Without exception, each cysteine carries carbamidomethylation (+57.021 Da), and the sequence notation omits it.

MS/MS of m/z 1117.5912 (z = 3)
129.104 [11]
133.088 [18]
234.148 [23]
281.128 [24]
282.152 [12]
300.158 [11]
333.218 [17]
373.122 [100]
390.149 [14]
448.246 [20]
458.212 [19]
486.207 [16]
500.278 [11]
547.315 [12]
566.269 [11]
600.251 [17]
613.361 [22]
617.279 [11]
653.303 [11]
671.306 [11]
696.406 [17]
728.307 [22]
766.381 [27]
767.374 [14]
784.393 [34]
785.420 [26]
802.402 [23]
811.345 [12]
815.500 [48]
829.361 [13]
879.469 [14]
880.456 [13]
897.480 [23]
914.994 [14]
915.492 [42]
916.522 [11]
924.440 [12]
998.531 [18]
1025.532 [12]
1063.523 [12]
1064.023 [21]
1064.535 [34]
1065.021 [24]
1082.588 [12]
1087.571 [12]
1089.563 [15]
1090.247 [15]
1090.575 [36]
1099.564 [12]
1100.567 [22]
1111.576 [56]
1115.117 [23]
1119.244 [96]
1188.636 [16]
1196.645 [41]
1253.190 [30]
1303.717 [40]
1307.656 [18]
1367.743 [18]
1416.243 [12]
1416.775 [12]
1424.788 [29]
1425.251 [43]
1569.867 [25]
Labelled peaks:
mz,ion
373.122,b4-NH3
1111.576,precursor-H2O+++
1196.645,y22++
1303.717,y24++
1253.190,y23++
1569.867,y14
1115.117,y21++
234.148,y2
728.307,b7-NH3
448.246,y4
1367.743,y25++
333.218,y3
600.251,b6-NH3
486.207,b5-NH3
914.994,y17++
390.149,b4
829.361,b8-NH3
1416.243,y26-NH3++
1099.564,y10-NH3
547.315,y5
129.104,y1-H2O
617.279,b6
Peptide matches: {"QGGM[Oxidation]LNQTLYSTLVSATPDKLPETIEVDVSK": 0.90}
Modified residues: oxidation on M4
Chemical formula: C145H240N36O52S
Theoretical neutral mass: 3349.6963 Da
Explained intensity: 37%
Bond coverage: 12 of 30
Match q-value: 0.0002
Source protein: Large ribosomal subunit protein bL25 (rplY, A0AAW9JXA6)
Measured neutral mass: 3349.752 Da
Order not shown by the fragments: Q1-M4, L5-N6, S11-V14, S15-T17, P18-E26, S30-K31

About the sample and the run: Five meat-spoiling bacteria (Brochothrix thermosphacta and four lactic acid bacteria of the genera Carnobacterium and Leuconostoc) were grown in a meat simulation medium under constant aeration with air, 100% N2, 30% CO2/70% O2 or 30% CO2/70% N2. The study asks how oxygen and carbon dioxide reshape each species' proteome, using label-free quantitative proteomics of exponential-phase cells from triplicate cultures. Digestion protease: trypsin. Instrument = Q Exactive HF-X; fragmentation = HCD.